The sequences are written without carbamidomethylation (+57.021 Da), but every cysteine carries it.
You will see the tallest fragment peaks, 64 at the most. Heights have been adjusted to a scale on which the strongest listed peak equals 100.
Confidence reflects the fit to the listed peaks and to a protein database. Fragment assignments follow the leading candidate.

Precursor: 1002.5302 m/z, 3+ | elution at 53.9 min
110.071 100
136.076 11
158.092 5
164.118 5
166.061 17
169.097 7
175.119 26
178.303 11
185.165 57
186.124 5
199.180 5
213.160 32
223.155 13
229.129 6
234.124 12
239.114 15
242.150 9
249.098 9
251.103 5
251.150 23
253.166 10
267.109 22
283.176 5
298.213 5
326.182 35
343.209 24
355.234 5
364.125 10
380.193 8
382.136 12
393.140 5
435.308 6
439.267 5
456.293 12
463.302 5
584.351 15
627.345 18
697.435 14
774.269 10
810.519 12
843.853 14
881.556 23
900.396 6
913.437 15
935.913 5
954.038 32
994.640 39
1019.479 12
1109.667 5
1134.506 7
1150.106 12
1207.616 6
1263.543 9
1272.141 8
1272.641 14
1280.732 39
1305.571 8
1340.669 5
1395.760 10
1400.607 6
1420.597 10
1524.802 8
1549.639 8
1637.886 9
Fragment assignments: 110.07 (H immonium), 136.08 (Y immonium), 158.09 (y1-NH3), 169.10 (int. PA), 175.12 (y1), 185.17 (a2), 213.16 (b2), 223.16 (int. IH-CO), 229.13 (y2-NH3), 239.11 (int. HE-CO), 242.15 (int. IQ), 249.10 (int. HE-H2O), 251.15 (int. IH), 267.11 (int. HE), 298.21 (int. IAL), 326.18 (y3-NH3), 343.21 (y3), 355.23 (int. LIQ), 364.13 (int. HED-H2O), 380.19 (int. IHE), 382.14 (int. HED), 393.14 (int. DYN), 435.31 (a4), 439.27 (y4-NH3), 456.29 (y4), 463.30 (b4), 584.35 (y5), 697.44 (y6), 810.52 (y7), 881.56 (y8), 954.04 (y17²⁺), 994.64 (y9), 1109.67 (y10), 1150.11 (y20²⁺), 1207.62 (y21²⁺), 1272.14 (y22²⁺), 1272.64 (y22²⁺ isotope), 1280.73 (y12), 1340.67 (y23²⁺), 1395.76 (y13), 1524.80 (y14), 1637.89 (y15)
Suggested sequence: VIIHEDYNDLRIEDGNDIALIQLPAR - confident, 99%
Mods: none
Calculated monoisotopic mass: 3004.5618 Da
Intensity explained: 78%
Cleavages seen: 19 of 25
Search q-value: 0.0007
Neutral mass: 3004.569 Da
Residues the ladder does not order: V1-I2, Y7-D9, L10-R11, G15-N16, P24-A25

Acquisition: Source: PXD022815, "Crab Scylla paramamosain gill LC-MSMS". Sample origin: Scylla paramamosain. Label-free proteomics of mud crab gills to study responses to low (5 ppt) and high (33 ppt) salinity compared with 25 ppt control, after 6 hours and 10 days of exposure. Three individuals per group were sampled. The digesting enzyme was trypsin. Acquisition: HCD on Orbitrap Fusion Lumos.